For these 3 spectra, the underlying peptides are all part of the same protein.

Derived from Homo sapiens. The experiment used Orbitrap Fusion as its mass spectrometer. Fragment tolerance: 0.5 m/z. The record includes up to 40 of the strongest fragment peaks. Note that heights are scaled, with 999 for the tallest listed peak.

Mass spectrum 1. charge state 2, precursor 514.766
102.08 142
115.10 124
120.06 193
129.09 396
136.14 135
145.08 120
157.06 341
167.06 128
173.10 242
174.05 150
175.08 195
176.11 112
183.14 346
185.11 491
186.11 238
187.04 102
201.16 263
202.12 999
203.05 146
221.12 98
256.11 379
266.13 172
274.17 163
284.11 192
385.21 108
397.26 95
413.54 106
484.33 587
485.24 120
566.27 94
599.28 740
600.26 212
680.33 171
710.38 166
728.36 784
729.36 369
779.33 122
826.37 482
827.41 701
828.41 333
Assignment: SNVEDSIVR[+10.0083]
Probability: 99%
Assigned peaks:
167.06	y1-H2O
185.11	y1
202.12	b2
266.13	y2-H2O
284.11	b3-NH3 or y2
397.26	y3
484.33	y4
485.24	y4 iso1
599.28	y5
600.26	y5 iso1
710.38	y6-H2O
728.36	y6
729.36	y6 iso1
826.37	b8-H2O
827.41	y7
828.41	y7 iso1

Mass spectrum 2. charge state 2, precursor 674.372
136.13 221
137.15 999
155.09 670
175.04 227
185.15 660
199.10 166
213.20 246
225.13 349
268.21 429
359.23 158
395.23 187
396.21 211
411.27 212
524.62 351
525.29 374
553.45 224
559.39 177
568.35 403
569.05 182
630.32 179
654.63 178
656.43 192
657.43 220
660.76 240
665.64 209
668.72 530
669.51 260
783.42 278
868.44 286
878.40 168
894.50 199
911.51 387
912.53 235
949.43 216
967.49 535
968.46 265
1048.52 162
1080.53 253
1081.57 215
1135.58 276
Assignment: VLSHQDDTALLK[+8.0142]
Probability: 99%
Assigned peaks:
137.15	y1-H2O
155.09	y1
185.15	a2
213.20	b2
268.21	y2
524.62	y9^2
553.45	y5
559.39	y10-H2O^2
568.35	y10^2
665.64	precursor-H2O^2
783.42	y7
868.44	a8
878.40	b8-H2O
894.50	y8-NH3
911.51	y8
912.53	y8 iso1
949.43	b9-H2O
967.49	b9
968.46	b9 iso1
1048.52	y9
1080.53	b10
1081.57	b10 iso1
1135.58	y10

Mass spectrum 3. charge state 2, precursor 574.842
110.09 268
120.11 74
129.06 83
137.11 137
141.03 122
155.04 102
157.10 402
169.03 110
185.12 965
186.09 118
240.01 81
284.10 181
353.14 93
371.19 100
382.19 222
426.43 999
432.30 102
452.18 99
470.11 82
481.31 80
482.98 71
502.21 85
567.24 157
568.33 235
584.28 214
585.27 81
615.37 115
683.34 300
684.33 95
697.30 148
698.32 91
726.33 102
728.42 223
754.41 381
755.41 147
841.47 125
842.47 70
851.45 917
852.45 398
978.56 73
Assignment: LALPADSVNIK[+8.0142]
Probability: 99%
Assigned peaks:
137.11	y1-H2O
155.04	y1
157.10	a2
185.12	b2
382.19	y3
426.43	y8^2
481.31	y4
482.98	y9^2
568.33	y5
683.34	y6
684.33	y6 iso1
754.41	y7
755.41	y7 iso1
851.45	y8
852.45	y8 iso1

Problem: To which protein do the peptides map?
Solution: Cullin-5 (CUL5, Q93034).

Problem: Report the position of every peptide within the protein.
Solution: VLSHQDDTALLK (80-91), SNVEDSIVR (128-136), LALPADSVNIK (519-529).

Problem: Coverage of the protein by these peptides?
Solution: 4% of the sequence (32 out of 780 residues).